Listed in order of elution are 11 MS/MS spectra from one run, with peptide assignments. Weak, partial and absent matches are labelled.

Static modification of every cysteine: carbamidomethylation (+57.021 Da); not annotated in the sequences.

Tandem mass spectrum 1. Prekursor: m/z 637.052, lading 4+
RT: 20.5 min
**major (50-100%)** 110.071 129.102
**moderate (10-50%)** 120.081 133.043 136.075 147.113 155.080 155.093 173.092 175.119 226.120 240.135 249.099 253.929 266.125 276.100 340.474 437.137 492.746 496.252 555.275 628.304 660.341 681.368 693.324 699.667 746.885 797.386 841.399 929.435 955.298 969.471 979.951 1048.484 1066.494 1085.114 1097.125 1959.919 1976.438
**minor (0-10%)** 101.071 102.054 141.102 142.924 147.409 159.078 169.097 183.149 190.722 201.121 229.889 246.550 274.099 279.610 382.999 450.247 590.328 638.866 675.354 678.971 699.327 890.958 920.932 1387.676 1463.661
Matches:
1. HQAIHTGSRPFSCPQCGKSFSR (confidence 0.99)
Matched intensity: 39%
Explained peaks:
m/z 101.071: immonium Q
m/z 110.071: immonium H
m/z 120.081: immonium F
m/z 133.043: immonium C(cam)
m/z 175.119: y1
m/z 249.099: b2-NH3
m/z 266.125: b2
m/z 450.247: b4
m/z 496.252: y4
m/z 660.341: b12 2+
m/z 681.368: y6
m/z 699.327: y18 3+
m/z 699.667: y18 3+ M+1
m/z 841.399: y7
m/z 929.435: y16 2+
m/z 969.471: y8
m/z 979.951: y17 2+
m/z 1048.484: y18 2+

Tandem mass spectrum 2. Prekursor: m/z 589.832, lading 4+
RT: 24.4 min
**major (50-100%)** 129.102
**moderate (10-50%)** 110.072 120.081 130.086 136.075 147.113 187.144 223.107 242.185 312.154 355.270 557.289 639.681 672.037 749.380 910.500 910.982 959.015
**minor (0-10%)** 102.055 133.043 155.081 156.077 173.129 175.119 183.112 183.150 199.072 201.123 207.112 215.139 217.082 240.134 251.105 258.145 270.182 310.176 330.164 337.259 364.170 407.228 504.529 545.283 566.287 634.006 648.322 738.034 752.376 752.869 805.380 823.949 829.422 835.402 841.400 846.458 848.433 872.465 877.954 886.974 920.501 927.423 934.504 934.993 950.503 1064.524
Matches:
1. TLKPPPARPLGNETERGQPGLK (confidence 0.60)
Explained peaks:
m/z 102.055: immonium E
m/z 129.102: y1-H2O
m/z 130.086: y1-NH3
m/z 147.113: y1
m/z 187.144: a2
m/z 215.139: b2
m/z 242.185: y2-H2O
m/z 639.681: y18 3+
m/z 672.037: y19 3+
m/z 910.500: y17 2+
m/z 950.503: y18-NH3 2+
m/z 959.015: y18 2+

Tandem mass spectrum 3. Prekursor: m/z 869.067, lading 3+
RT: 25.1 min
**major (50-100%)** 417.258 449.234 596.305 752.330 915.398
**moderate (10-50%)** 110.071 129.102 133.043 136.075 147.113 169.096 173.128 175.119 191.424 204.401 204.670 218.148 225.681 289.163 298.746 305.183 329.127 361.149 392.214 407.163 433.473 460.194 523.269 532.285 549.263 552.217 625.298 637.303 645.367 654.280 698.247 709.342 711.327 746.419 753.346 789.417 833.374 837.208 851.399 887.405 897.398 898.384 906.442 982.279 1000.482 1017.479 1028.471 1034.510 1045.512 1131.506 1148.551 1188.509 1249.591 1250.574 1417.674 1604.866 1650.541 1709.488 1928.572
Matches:
1. SIQGHNDYICPATNQCTIDKNR (confidence 0.99)
Matched intensity: 60%
Explained peaks:
m/z 110.071: immonium H
m/z 133.043: immonium C(cam)
m/z 136.075: immonium Y
m/z 169.096: internal-PA
m/z 173.128: a2
m/z 175.119: y1
m/z 289.163: y2
m/z 329.127: internal-CPA
m/z 417.258: y3
m/z 523.269: b5
m/z 532.285: y4
m/z 625.298: y10 2+
m/z 637.303: b6
m/z 645.367: y5
m/z 709.342: y12 2+
m/z 746.419: y6
m/z 752.330: b7
m/z 887.405: a8
m/z 897.398: b8-H2O
m/z 898.384: b8-NH3
m/z 906.442: y7
m/z 915.398: b8
m/z 1000.482: a9
m/z 1017.479: y8-NH3
m/z 1028.471: b9
m/z 1034.510: y8
m/z 1131.506: y9-NH3
m/z 1148.551: y9
m/z 1188.509: b10
m/z 1249.591: y10
m/z 1250.574: y21-H2O 2+
m/z 1417.674: y12

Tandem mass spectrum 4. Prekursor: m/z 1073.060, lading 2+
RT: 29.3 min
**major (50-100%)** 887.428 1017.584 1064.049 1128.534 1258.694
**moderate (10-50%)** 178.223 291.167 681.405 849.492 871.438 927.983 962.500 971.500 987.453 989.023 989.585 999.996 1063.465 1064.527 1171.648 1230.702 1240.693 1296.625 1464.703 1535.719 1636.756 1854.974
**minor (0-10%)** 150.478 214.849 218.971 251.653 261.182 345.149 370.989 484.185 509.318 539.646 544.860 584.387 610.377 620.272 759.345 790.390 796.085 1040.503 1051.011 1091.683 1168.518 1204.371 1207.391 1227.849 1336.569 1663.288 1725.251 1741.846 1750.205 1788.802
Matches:
1. PARLATAPAPAPGSPPCELSGK (confidence 0.99)
Matched intensity: 75%
Explained peaks:
m/z 291.167: y3
m/z 484.185: internal-PPCE
m/z 509.318: b5
m/z 610.377: b6
m/z 681.405: b7
m/z 790.390: y7
m/z 849.492: b9
m/z 871.438: b18 2+
m/z 887.428: y8
m/z 927.983: b19 2+
m/z 962.500: b20-H2O 2+
m/z 971.500: b20 2+
m/z 989.023: y20 2+
m/z 989.585: a11
m/z 999.996: b21 2+
m/z 1017.584: b11
m/z 1064.049: prec-H2O 2+
m/z 1128.534: y11
m/z 1171.648: b13
m/z 1230.702: a14
m/z 1240.693: b14-H2O
m/z 1258.694: b14
m/z 1296.625: y13
m/z 1464.703: y15
m/z 1741.846: b18
m/z 1854.974: b19

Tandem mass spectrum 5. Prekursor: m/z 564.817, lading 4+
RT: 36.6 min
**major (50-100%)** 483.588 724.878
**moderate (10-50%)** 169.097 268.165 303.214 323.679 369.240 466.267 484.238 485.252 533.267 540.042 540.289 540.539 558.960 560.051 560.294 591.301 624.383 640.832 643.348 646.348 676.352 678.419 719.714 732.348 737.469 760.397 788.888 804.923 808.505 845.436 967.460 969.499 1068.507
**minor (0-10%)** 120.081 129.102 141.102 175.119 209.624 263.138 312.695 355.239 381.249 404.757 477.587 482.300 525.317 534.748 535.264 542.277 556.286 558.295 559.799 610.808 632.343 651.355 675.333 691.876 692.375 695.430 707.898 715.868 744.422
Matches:
1. LRSPAVLAPAVLTPHSGSETPR (confidence 0.90)
Matched intensity: 49%
Explained peaks:
m/z 141.102: internal-PA-CO
m/z 169.097: internal-PA
m/z 175.119: y1
m/z 268.165: internal-PAV
m/z 312.695: b6 2+
m/z 369.240: b7 2+
m/z 381.249: internal-PAVL
m/z 404.757: b8 2+
m/z 482.300: internal-PAVLT
m/z 483.588: y14 3+
m/z 484.238: y9 2+
m/z 525.317: b5
m/z 591.301: y11 2+
m/z 624.383: b6
m/z 640.832: y12 2+
m/z 676.352: y13 2+
m/z 715.868: y14-H2O 2+
m/z 724.878: y14 2+
m/z 737.469: b7
m/z 760.397: y15 2+
m/z 808.505: b8
m/z 967.460: y9
m/z 1068.507: y10

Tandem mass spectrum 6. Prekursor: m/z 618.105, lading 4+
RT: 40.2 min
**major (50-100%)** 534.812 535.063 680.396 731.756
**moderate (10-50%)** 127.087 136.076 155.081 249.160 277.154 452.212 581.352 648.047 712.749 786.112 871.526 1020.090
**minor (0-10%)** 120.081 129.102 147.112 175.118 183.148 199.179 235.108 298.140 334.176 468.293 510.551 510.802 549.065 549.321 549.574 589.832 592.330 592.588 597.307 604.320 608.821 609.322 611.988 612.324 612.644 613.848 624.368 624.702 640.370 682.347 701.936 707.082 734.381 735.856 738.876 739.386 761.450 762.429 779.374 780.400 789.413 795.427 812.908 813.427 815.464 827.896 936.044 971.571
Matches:
1. IYGPPAEPLEPTRPLPTLPVRR (confidence 0.90)
Matched intensity: 80%
Explained peaks:
m/z 127.087: internal-GP-CO
m/z 136.076: immonium Y
m/z 155.081: internal-GP
m/z 175.118: y1
m/z 249.160: a2
m/z 277.154: b2
m/z 298.140: internal-PAE
m/z 334.176: b3
m/z 468.293: y12 3+
m/z 534.812: y19 4+
m/z 535.063: y19 4+ M+1
m/z 549.065: y20 4+
m/z 549.321: y20 4+ M+1
m/z 549.574: y20 4+ M+2
m/z 581.352: y15 3+
m/z 589.832: y21 4+
m/z 613.848: prec-NH3 4+
m/z 624.368: y16 3+
m/z 624.702: y16 3+ M+1
m/z 648.047: y17 3+
m/z 680.396: y18 3+
m/z 701.936: y12 2+
m/z 712.749: y19 3+
m/z 731.756: y20 3+
m/z 786.112: y21 3+
m/z 871.526: y15 2+
m/z 936.044: y16 2+
m/z 971.571: y17 2+
m/z 1020.090: y18 2+

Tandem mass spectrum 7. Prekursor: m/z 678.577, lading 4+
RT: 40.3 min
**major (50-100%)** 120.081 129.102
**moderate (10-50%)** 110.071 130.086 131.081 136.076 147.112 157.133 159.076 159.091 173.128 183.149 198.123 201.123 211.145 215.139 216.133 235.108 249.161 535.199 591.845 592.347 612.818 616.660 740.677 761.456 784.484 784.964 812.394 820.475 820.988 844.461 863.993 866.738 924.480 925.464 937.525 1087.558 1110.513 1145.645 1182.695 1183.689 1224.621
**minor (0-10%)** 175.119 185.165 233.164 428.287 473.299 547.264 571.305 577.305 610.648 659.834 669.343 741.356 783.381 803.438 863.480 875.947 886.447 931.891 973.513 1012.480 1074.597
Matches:
1. IYSKPCNYWFQHDDSPSLNIVK (confidence 0.90)
Matched intensity: 45%
Explained peaks:
m/z 110.071: immonium H
m/z 120.081: immonium F
m/z 129.102: y1-H2O
m/z 130.086: y1-NH3
m/z 136.076: immonium Y
m/z 147.112: y1
m/z 159.091: immonium W
m/z 249.161: a2
m/z 473.299: y4
m/z 535.199: internal-PCNY
m/z 612.818: y11 2+
m/z 740.677: y18 3+
m/z 783.381: y19 3+
m/z 812.394: y20 3+
m/z 866.738: y21 3+
m/z 1087.558: y10
m/z 1110.513: y18 2+
m/z 1224.621: y11

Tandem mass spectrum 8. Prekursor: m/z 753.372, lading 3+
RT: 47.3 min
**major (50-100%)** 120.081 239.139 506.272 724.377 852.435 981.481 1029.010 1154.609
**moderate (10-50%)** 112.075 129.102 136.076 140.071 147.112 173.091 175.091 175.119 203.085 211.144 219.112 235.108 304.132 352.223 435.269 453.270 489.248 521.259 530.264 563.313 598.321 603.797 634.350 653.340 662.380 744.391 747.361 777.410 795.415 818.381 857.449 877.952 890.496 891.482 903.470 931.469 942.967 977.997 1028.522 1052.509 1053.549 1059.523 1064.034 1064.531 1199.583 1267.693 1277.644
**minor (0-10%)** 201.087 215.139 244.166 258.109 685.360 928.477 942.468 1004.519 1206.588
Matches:
1. MATAESRALQFAEGAAFPAYR (confidence 0.99)
Matched intensity: 58%
Explained peaks:
m/z 120.081: immonium F
m/z 136.076: immonium Y
m/z 173.091: internal-AT
m/z 175.091: a2
m/z 175.119: y1
m/z 201.087: internal-AE
m/z 203.085: b2
m/z 219.112: internal-FA
m/z 235.108: internal-AY
m/z 258.109: internal-AEG
m/z 304.132: b3
m/z 489.248: y4-NH3
m/z 506.272: y4
m/z 521.259: b10-H2O 2+
m/z 530.264: b10 2+
m/z 603.797: b11 2+
m/z 653.340: y5
m/z 724.377: y6
m/z 747.361: prec-H2O 3+
m/z 795.415: y7
m/z 818.381: b8
m/z 852.435: y8
m/z 877.952: y16 2+
m/z 903.470: a9
m/z 931.469: b9
m/z 942.468: y17 2+
m/z 942.967: y17 2+ M+1
m/z 977.997: y18 2+
m/z 981.481: y9
m/z 1028.522: y19 2+
m/z 1052.509: y10
m/z 1059.523: b10
m/z 1064.034: y20 2+
m/z 1064.531: y20 2+ M+1
m/z 1199.583: y11
m/z 1206.588: b11

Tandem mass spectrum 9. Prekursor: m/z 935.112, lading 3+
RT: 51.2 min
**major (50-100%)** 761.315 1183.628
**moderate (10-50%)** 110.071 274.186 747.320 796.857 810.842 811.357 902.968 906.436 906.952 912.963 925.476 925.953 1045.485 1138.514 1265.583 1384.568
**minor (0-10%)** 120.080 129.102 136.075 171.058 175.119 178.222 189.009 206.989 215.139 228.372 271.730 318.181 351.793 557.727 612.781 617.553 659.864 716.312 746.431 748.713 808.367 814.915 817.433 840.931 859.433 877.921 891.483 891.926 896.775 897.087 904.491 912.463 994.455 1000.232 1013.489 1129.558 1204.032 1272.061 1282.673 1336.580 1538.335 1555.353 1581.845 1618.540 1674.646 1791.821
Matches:
1. DMYRELWETCHVPDVELLQDVR (confidence 0.90)
Matched intensity: 41%
Explained peaks:
m/z 110.071: immonium H
m/z 136.075: immonium Y
m/z 175.119: y1
m/z 274.186: y2
m/z 612.781: b9 2+
m/z 761.315: b11 2+
m/z 808.367: b6
m/z 810.842: b12 2+
m/z 840.931: y14 2+
m/z 896.775: y21 3+
m/z 994.455: b7
m/z 1183.628: y10
m/z 1265.583: b20 2+
m/z 1384.568: b10

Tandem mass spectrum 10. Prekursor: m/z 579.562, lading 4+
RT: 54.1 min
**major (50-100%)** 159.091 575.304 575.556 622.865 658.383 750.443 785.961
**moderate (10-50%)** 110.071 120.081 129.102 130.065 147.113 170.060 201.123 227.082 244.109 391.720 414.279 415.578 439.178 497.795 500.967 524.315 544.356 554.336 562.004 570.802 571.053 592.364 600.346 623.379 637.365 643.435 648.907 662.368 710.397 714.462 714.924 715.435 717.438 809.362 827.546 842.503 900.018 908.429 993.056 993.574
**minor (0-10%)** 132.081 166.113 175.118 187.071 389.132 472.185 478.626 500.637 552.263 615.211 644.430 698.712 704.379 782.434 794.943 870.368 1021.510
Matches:
1. WGSGEDLAALAHLVLPAGPERR (confidence 0.99)
Matched intensity: 58%
Explained peaks:
m/z 110.071: immonium H
m/z 159.091: immonium W
m/z 166.113: y2 2+
m/z 175.118: y1
m/z 187.071: internal-GE
m/z 244.109: b2
m/z 389.132: internal-SGED
m/z 391.720: y7 2+
m/z 415.578: y11 3+
m/z 497.795: y9 2+
m/z 500.637: y14 3+
m/z 500.967: y14 3+ M+1
m/z 524.315: y15 3+
m/z 554.336: y10 2+
m/z 562.004: y16 3+
m/z 575.304: prec-NH3 4+
m/z 575.556: prec-NH3 4+ M+1
m/z 600.346: y17 3+
m/z 622.865: y11 2+
m/z 658.383: y12 2+
m/z 662.368: y19 3+
m/z 714.924: y13 2+
m/z 750.443: y14 2+
m/z 782.434: y7
m/z 785.961: y15 2+
m/z 842.503: y16 2+
m/z 900.018: y17 2+
m/z 993.056: y19 2+

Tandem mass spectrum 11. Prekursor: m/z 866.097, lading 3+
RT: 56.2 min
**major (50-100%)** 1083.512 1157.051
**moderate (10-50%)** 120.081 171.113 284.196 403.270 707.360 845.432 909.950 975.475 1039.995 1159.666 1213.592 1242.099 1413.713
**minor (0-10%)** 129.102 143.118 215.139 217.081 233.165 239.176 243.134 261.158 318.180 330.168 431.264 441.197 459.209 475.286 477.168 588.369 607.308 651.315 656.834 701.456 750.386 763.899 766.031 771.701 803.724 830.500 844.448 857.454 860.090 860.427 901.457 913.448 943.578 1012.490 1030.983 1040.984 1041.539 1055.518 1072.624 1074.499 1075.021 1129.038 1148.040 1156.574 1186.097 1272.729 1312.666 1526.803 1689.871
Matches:
1. IGLFSEMEYITVGDKYVSQFNR (confidence 0.99)
Matched intensity: 79%
Explained peaks:
m/z 120.081: immonium F
m/z 143.118: a2
m/z 171.113: b2
m/z 215.139: internal-IT
m/z 217.081: internal-SE
m/z 233.165: internal-LF-CO
m/z 261.158: internal-LF
m/z 284.196: b3
m/z 318.180: internal-GLF
m/z 403.270: a4
m/z 431.264: b4
m/z 477.168: internal-SEME
m/z 607.308: y10 2+
m/z 651.315: y5
m/z 656.834: y11 2+
m/z 707.360: y12 2+
m/z 750.386: y6
m/z 763.899: y13 2+
m/z 771.701: y19 3+
m/z 845.432: y14 2+
m/z 860.090: prec-H2O 3+
m/z 860.427: prec-NH3 3+
m/z 909.950: y15 2+
m/z 913.448: y7
m/z 975.475: y16 2+
m/z 1030.983: y17-H2O 2+
m/z 1039.995: y17 2+
m/z 1041.539: y8
m/z 1074.499: y18-H2O 2+
m/z 1083.512: y18 2+
m/z 1148.040: y19-H2O 2+
m/z 1156.574: y9
m/z 1157.051: y19 2+
m/z 1213.592: y10
m/z 1242.099: y21 2+
m/z 1312.666: y11
m/z 1413.713: y12
m/z 1526.803: y13
m/z 1689.871: y14

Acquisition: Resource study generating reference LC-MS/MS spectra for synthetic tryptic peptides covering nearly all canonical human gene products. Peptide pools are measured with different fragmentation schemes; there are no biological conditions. Sample details: run type: standard. Peptides were fragmented with HCD. Sample: chemically synthesised peptides.